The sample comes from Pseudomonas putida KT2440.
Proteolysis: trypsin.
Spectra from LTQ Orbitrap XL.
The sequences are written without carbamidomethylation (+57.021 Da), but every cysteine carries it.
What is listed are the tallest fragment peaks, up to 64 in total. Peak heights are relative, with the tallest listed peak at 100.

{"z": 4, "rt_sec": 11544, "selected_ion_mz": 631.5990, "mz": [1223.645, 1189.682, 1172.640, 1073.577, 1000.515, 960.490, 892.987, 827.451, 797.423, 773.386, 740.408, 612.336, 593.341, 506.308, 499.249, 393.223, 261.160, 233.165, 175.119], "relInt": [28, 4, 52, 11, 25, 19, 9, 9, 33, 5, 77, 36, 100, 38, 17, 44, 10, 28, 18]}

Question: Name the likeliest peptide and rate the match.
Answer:
#1 RPAVTSGQYIVKPGDTLFSIAFR (confidence 99%)

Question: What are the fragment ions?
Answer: {"y1": 175.119, "y3": 393.223, "y4": 506.308, "y5": 593.341, "y6": 740.408, "y11": 1223.645, "b8": 797.423, "b9": 960.490, "b10": 1073.577, "b11": 1172.640, "int(LF-CO)": 233.165, "int(LF)": 261.160}

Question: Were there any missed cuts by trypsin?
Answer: Missed sites: 0.